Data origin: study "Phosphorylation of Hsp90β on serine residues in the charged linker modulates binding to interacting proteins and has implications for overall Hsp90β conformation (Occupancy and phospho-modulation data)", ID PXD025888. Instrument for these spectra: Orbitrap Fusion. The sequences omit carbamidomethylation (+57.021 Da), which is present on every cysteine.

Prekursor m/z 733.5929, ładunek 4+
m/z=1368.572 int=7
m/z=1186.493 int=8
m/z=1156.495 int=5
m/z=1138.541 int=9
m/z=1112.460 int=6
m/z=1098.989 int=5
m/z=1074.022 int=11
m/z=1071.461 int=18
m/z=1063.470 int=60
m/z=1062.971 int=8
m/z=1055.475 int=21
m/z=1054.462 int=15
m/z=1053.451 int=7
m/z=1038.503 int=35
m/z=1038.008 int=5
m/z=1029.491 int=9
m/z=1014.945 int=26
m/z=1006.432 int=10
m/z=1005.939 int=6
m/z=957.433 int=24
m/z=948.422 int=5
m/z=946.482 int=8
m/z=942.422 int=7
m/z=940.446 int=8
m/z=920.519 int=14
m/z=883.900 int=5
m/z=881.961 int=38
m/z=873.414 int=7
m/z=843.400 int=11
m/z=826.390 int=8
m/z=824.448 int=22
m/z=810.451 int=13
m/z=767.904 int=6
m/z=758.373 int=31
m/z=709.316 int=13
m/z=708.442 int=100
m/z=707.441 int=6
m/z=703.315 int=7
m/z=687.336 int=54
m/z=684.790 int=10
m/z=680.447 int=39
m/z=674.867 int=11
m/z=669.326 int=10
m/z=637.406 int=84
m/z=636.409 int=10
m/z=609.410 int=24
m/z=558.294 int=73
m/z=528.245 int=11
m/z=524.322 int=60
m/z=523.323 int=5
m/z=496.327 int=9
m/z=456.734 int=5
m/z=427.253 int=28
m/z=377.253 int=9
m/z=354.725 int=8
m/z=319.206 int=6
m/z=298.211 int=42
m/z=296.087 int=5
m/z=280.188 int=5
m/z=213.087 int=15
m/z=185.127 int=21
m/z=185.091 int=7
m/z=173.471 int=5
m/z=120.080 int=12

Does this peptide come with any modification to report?
Yes. To be listed: a heavy SILAC label on R1, a heavy SILAC label on R11, phosphorylation on S16 and a heavy SILAC label on R23.

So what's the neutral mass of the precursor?
Computed: 2930.342 Da. Method: (m/z − 1.00728) × 4.

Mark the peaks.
{"185.127": "y1", "298.211": "y2", "427.253": "y3", "558.294": "y4", "687.336": "y5", "758.373": "y6", "1112.460": "y17²⁺", "377.253": "b3", "524.322": "b4", "637.406": "b5", "319.206": "b5²⁺", "708.442": "b6", "354.725": "b6²⁺", "920.519": "b8", "674.867": "b11²⁺", "767.904": "b12²⁺", "824.448": "b13²⁺", "881.961": "b14²⁺", "946.482": "b15²⁺", "669.326": "y5-H2O", "942.422": "y8-H3PO4", "1071.461": "y9-H3PO4", "1186.493": "y10-H3PO4", "826.390": "y13-H3PO4²⁺", "883.900": "y14-H3PO4²⁺", "957.433": "y15-H3PO4²⁺", "1014.945": "y16-H3PO4²⁺", "1063.470": "y17-H3PO4²⁺", "1098.989": "y18-H3PO4²⁺", "1038.503": "b17-H3PO4²⁺", "1074.022": "b18-H3PO4²⁺", "1138.541": "b19-H3PO4²⁺", "496.327": "a4", "609.410": "a5", "680.447": "a6", "185.091": "int. PD-CO", "213.087": "int. PD", "120.080": "immonium F"}

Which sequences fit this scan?
R(+10)PLFLAPDFDR(+10)WLDES(ph)DAEMELR(+10)
Confidence in the match: 99%
Runners-up: none

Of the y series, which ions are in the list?
y1, y2, y3, y4, y5, y6 and y17.